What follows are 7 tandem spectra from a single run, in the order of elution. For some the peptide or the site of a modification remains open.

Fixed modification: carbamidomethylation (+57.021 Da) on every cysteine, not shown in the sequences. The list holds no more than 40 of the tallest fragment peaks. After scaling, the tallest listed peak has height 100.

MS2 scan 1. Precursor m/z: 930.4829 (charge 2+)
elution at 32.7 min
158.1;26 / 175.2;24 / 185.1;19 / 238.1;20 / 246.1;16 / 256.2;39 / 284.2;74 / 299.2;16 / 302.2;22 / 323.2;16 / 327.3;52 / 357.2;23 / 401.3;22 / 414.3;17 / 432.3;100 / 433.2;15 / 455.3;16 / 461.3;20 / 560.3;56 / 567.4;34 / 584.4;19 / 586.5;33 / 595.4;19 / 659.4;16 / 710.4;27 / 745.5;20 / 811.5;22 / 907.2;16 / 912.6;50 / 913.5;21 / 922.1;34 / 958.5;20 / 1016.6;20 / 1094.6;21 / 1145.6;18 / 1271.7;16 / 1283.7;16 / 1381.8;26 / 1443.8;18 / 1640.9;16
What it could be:
1) LSSQGLKEGVDASSVPER selected as M+1 (90%)
Backbone bonds with an ion: 7 of 17
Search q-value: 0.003
Protein's organism: Trypanosoma brucei
Labelled peaks: {"586.5": "b6", "158.1": "y1-NH3", "175.2": "y1", "401.3": "y3", "745.5": "y7", "1016.6": "y10", "1145.6": "y11", "1443.8": "y14", "455.3": "b5-H2O", "1640.9": "y16-H2O"}

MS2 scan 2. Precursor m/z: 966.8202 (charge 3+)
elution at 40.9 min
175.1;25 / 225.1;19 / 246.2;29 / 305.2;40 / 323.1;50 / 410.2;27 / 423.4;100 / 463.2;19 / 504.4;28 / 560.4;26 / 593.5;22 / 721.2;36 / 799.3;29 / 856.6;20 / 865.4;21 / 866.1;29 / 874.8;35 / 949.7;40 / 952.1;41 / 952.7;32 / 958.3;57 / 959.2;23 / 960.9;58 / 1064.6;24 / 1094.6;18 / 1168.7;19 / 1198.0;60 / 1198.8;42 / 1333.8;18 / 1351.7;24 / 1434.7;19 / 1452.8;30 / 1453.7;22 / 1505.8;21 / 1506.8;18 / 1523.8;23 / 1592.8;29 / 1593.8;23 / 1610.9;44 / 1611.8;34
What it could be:
1) SIFRPPTVSEGAGGTPSAPAGDANTPMRR selected as M+1 (40%)
Labelled peaks: {"423.4": "y7++", "1198.0": "y25++", "960.9": "prec-H2O+++", "721.2": "y14++", "504.4": "b4", "175.1": "y1", "1523.8": "y15-H2O", "593.5": "y11++", "1168.7": "y11-NH3"}

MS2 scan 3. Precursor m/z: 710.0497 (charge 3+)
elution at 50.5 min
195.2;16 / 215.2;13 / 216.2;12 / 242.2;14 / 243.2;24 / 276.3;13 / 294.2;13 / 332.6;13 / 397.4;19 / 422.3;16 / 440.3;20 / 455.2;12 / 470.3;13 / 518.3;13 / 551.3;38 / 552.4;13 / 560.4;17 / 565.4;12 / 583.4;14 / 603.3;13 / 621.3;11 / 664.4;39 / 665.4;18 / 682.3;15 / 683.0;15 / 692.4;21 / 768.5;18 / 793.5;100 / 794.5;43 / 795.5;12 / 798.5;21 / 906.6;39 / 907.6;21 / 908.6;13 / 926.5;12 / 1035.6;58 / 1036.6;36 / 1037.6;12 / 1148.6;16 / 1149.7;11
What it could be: unknown

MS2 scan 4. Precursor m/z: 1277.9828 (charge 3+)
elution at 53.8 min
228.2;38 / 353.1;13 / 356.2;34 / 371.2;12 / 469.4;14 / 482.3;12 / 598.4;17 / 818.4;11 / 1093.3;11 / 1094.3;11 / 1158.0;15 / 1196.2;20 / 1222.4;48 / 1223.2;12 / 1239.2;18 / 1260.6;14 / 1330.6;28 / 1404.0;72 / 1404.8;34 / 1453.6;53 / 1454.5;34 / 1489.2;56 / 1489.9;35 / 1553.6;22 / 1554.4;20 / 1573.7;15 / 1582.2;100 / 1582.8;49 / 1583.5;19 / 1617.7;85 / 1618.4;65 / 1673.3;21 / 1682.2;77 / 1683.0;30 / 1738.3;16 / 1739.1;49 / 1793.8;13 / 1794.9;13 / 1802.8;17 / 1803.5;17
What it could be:
1) VQQLEAGEAVFTDEELVERPEELCLKPKPYGTR selected as M+1 (90%)
Backbone bonds with an ion: 14 of 32
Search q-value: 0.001
Labelled peaks: {"1582.2": "y27++", "1617.7": "y28++", "1682.2": "y29++", "1404.0": "y23++", "1489.2": "y25++", "1453.6": "y24++", "1222.4": "y20++", "228.2": "b2", "356.2": "b3", "1330.6": "y22++", "1553.6": "y26++", "1673.3": "y29-H2O++ or y29-NH3++", "1196.2": "y31-H2O+++", "598.4": "b5", "1802.8": "y31++", "1738.3": "y30++", "1158.0": "y19++", "469.4": "b4", "1793.8": "y31-H2O++ or y31-NH3++", "818.4": "y7", "1093.3": "y18++"}

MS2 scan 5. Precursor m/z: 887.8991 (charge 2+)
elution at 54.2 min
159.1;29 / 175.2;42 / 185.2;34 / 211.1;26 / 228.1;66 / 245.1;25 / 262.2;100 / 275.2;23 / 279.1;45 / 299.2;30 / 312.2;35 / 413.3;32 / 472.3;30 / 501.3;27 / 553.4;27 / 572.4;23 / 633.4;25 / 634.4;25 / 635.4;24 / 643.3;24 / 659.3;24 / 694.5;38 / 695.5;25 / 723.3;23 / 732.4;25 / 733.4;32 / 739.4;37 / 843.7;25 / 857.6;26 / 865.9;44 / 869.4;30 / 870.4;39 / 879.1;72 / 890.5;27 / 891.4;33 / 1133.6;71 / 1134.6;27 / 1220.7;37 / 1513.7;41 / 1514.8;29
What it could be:
1) YDEFSPINN(+0.98)GEVFSR (90%)
2) YDEFSPIN(+0.98)NGEVFSR (5%)
The site of the modification is ambiguous.
Backbone bonds with an ion: 7 of 14
Protein's organism: Trypanosoma brucei
Labelled peaks under the best match: {"262.2": "y2", "879.1": "prec-H2O++", "1133.6": "y10", "279.1": "b2", "175.2": "y1", "1513.7": "b13", "694.5": "y6", "739.4": "b6", "1220.7": "y11", "1514.8": "b13 iso1", "1134.6": "y10 iso1", "245.1": "y2-NH3"}

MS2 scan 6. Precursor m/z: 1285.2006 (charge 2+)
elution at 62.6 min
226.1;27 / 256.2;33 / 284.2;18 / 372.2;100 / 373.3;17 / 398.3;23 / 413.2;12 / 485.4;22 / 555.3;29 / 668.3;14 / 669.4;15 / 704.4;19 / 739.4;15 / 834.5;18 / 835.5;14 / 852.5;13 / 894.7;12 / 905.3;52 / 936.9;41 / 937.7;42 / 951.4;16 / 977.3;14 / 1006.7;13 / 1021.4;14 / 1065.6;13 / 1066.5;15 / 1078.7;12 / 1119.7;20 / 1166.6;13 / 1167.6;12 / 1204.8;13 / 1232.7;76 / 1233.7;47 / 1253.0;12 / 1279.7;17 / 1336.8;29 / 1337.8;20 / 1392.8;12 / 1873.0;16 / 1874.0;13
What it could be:
1) VVAQMPAHGDLIPDGGVEIALLPQK selected as M+1 (90%)
Backbone bonds with an ion: 8 of 24
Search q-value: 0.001
Protein's organism: Trypanosoma brucei
Labelled peaks: {"372.2": "y3", "1232.7": "b12", "1233.7": "b12 iso1", "936.9": "y18++", "1336.8": "y13", "398.3": "b4", "485.4": "y4", "1119.7": "b11", "1337.8": "y13 iso1", "834.5": "b8", "373.3": "y3 iso1", "669.4": "y6 or a7", "1006.7": "b10", "894.7": "y8-NH3"}

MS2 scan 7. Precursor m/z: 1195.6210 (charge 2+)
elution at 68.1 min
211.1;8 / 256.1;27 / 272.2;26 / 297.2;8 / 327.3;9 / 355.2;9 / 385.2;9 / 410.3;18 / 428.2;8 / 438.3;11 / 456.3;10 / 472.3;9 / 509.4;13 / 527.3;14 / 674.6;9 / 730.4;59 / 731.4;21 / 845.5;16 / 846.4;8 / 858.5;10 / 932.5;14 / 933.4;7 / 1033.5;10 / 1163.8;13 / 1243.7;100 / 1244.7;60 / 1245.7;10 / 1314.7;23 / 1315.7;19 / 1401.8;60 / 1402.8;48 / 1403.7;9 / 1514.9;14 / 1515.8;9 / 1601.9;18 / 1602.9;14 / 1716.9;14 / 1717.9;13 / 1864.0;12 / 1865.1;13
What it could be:
1) AALVTAFDSISAPLTSN(+0.98)GSNSIPR (90%)
2) AALVTAFDSISAPLTSNGSN(+0.98)SIPR (10%)
The site of the modification is ambiguous.
Backbone bonds with an ion: 17 of 23
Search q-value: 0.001
Protein's organism: Trypanosoma brucei
Labelled peaks under the best match: {"1243.7": "y12", "1401.8": "y14", "730.4": "y7", "1402.8": "y14 iso1", "256.1": "b3", "272.2": "y2", "1314.7": "y13", "731.4": "y7 iso1", "1315.7": "y13 iso1", "1601.9": "y16", "845.5": "y8", "1602.9": "y16 iso1", "1716.9": "y17", "527.3": "b6", "1514.9": "y15", "932.5": "y9", "509.4": "b6-H2O", "1865.1": "y18 iso1", "1864.0": "y18", "438.3": "b5-H2O", "456.3": "b5", "858.5": "b9-H2O", "1033.5": "y10", "472.3": "y4", "327.3": "a4", "385.2": "y3", "1515.8": "y15 iso1", "674.6": "b7", "355.2": "b4", "428.2": "a5", "846.4": "y8 iso1", "933.4": "y9 iso1"}

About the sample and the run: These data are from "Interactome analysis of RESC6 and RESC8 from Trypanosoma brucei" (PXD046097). This sample is of Trypanosoma brucei origin. Recorded for this sample: strain: procyclic form 29-13; material: mitochondrial extract; extract: streptavidin pulldown of biotinylated proteins; genotype: RESC8-TurboID, RESC14 RNAi. The protease used was trypsin. Instrument = Orbitrap Fusion Lumos; fragmentation = HCD. Fragment m/z values are accurate only to about 0.5.